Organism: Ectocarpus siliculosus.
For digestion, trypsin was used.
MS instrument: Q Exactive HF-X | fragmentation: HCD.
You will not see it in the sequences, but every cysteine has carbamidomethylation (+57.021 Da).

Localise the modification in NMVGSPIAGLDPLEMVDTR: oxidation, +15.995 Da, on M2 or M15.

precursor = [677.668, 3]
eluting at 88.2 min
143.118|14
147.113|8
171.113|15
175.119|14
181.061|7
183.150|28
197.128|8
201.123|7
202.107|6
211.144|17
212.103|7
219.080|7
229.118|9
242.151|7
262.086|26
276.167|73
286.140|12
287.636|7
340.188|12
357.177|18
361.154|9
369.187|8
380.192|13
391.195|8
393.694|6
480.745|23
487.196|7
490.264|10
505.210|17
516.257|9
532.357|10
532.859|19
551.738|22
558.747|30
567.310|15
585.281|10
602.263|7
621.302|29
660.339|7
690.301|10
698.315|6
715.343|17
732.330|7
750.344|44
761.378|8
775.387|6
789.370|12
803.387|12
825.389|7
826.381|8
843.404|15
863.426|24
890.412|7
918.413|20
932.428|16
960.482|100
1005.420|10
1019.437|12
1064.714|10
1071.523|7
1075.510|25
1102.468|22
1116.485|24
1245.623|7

M2 is the modified position, so the peptide reads NM[Oxidation]VGSPIAGLDPLEMVDTR. Ion evidence (y5 at 621.302, y6 at 750.344 and y8 at 960.482) fits M2, not M15.

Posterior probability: 0.99
Identified fragments: 143.118 (GL-CO internal); 171.113 (GL internal); 175.119 (y1); 183.150 (PI-CO internal); 201.123 (LD-CO internal); 211.144 (PI internal); 229.118 (LD internal); 242.151 (IAG internal); 262.086 (b2); 276.167 (y2); 286.140 (GLD internal); 340.188 (PLE internal); 357.177 (AGLD internal); 361.154 (b3); 391.195 (y3); 480.745 (y8 2+); 487.196 (b5-H2O); 490.264 (y4); 505.210 (b5); 567.310 (PIAGLD internal); 602.263 (b6); 621.302 (y5); 698.315 (b7-NH3); 715.343 (b7); 732.330 (y6-H2O); 750.344 (y6); 825.389 (b9-H2O); 826.381 (b9-NH3); 843.404 (b9); 863.426 (y7); 960.482 (y8); 1071.523 (b11); 1075.510 (y9); 1245.623 (y11)